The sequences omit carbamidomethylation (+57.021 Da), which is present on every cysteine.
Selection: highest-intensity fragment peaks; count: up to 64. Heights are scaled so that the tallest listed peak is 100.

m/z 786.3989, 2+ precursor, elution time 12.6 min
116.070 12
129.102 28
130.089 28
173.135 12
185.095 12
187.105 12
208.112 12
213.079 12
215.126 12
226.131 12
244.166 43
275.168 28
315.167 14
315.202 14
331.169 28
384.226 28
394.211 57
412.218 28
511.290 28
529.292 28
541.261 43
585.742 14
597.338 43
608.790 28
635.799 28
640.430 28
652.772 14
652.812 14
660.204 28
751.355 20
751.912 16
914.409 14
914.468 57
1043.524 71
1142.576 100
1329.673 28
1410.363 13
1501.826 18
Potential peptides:
#1 GSVSVVEDTTPANAPK, 0.90
Mods: none
Calculated monoisotopic mass: 1570.7839 Da
Share of listed intensity explained: 36%
Bond coverage: 6 of 15
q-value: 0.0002
Observed mass: 1570.783 Da
Order not shown by the fragments: G1-V5, D8-T10, P11-N13, P15-K16
Matched peaks:
| m/z | ion |
|---|---|
| 129.102 | y1-H2O |
| 244.166 | y2 |
| 315.202 | y3 |
| 412.218 | b5-H2O |
| 511.290 | b6-H2O |
| 529.292 | b6 |
| 597.338 | y6 |
| 914.468 | y9 |
| 1142.576 | y11 |

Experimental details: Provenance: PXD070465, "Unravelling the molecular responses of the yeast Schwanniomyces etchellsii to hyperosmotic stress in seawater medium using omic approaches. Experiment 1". Experimental condition: organism: Schwanniomyces etchellsii; strain: CECT 11406; material: yeast cells. Enzyme: trypsin. Tandem mass spectra were obtained on TripleTOF 6600+.